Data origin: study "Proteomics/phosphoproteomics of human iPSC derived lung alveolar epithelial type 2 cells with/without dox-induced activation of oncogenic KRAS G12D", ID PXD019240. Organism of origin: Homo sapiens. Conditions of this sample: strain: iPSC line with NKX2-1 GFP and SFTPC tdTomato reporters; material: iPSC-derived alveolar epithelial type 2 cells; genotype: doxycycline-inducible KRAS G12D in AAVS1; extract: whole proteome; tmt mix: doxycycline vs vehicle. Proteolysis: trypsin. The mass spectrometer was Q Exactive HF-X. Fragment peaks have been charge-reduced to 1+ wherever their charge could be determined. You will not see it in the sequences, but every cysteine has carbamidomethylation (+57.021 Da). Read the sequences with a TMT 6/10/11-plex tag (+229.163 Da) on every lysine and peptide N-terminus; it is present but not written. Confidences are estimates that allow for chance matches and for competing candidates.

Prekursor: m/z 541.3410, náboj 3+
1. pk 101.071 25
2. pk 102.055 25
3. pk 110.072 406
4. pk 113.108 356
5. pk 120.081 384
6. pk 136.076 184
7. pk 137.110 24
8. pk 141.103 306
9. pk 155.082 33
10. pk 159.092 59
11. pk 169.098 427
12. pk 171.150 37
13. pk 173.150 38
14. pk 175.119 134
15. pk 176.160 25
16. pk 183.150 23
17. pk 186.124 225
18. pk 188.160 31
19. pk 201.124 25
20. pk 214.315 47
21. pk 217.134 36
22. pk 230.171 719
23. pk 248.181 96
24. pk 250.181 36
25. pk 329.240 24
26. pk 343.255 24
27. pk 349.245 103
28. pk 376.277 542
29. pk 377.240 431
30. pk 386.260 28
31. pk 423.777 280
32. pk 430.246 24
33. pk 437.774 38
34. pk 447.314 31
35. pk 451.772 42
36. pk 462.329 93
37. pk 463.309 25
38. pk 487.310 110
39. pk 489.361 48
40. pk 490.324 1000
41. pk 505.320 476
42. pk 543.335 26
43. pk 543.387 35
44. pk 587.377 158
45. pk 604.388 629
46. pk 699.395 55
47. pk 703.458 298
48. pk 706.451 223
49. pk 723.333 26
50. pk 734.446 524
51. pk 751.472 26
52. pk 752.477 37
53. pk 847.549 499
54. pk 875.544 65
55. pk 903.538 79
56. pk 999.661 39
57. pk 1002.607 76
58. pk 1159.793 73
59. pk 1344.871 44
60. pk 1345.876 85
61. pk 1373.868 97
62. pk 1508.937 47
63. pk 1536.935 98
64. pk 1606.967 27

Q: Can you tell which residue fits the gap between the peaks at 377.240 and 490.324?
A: Measured gap 113.084 versus residue mass 113.084: a match to leucine or isoleucine (L/I).

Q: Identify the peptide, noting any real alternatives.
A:
1. FLMKGPNK [85%]

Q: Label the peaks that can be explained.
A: 376.277 y1 | 587.377 y3 | 377.240 b1 | 490.324 b2 | 349.245 a1 | 462.329 a2 | 120.081 imm F | 230.171 whole tag

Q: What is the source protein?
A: Complement factor H (CFH, P08603), residues 663 to 670.

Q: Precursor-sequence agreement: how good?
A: Calc. m/z 541.3404, error +1.1 ppm.

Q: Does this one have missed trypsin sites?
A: The count is 1, after K4.